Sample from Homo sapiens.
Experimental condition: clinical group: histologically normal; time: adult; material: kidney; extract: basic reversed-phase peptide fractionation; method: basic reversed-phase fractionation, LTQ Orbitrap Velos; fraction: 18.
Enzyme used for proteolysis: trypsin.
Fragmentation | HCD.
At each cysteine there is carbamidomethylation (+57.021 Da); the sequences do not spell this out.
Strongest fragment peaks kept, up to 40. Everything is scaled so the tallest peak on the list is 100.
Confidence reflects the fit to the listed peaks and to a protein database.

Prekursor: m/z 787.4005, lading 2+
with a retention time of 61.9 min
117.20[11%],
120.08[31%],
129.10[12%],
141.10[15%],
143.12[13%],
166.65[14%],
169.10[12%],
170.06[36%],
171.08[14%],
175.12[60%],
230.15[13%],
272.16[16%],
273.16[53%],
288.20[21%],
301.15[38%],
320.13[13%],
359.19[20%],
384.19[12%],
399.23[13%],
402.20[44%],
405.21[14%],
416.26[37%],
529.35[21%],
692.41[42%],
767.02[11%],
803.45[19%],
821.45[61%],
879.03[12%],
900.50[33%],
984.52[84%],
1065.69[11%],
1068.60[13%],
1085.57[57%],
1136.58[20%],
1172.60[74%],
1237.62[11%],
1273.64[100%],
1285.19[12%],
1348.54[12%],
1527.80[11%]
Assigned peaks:
170.06: b2-H2O
175.12: y1
272.16: int GIT
273.16: a3
288.20: y2
301.15: b3
359.19: int GITS
384.19: b4-H2O
399.23: y3-NH3
402.20: b4
405.21: int YLQ
416.26: y3
529.35: y4
692.41: y5
821.45: y6
984.52: y7
1085.57: y8
1172.60: y9
1273.64: y10
Proposed sequence: (carb)-SGITSTYEYLQLR (high, 99%)
Mods: carbamylation on the N-terminus; Precursor error: +5.1 ppm; Bonds covered: 10 of 12